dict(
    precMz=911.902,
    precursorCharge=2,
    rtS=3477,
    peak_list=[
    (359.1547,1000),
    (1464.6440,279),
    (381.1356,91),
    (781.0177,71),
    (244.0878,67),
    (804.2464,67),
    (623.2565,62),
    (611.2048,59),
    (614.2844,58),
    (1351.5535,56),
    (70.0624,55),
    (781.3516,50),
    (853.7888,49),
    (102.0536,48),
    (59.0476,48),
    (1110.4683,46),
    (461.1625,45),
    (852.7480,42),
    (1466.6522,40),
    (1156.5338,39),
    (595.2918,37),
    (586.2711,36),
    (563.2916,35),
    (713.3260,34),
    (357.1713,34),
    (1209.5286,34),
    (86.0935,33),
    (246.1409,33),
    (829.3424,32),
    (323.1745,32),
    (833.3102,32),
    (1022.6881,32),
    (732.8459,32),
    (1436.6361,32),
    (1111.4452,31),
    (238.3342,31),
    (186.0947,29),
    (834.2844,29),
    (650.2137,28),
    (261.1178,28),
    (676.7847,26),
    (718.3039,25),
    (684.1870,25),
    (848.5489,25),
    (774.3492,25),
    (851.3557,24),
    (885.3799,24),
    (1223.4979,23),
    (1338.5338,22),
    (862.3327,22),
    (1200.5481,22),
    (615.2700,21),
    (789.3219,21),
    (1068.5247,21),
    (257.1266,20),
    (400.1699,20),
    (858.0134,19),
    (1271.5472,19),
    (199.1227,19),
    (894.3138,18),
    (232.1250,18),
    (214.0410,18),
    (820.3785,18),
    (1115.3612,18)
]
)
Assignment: DLQQEVTDGDVEIPQD with a sodium ion in place of a proton (+21.982 Da) (unlocalised)
P(correct): 40%
Observed mass: 1821.789 Da
Peak annotations: immonium P at 70.0624, immonium L/I at 86.0935, immonium E at 102.0536, int. QQ at 257.1266, b3 at 357.1713, y3 at 359.1547, b5 at 614.2844, y5 at 623.2565, y10 at 1110.4683, b11 at 1200.5481, y11 at 1209.5286, b12 at 1351.5535, b13 at 1464.6440, y13 at 1466.6522

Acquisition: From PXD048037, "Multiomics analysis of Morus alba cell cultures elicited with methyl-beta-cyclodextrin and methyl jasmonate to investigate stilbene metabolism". Derived from Morus alba. Experimental condition: material: suspension culture cells; extract: total protein, phenol extraction, tryptic digest; time: 72 h. Digestion: trypsin. Recorded with CID fragmentation (instrument: 6550 iFunnel Q-TOF LC/MS).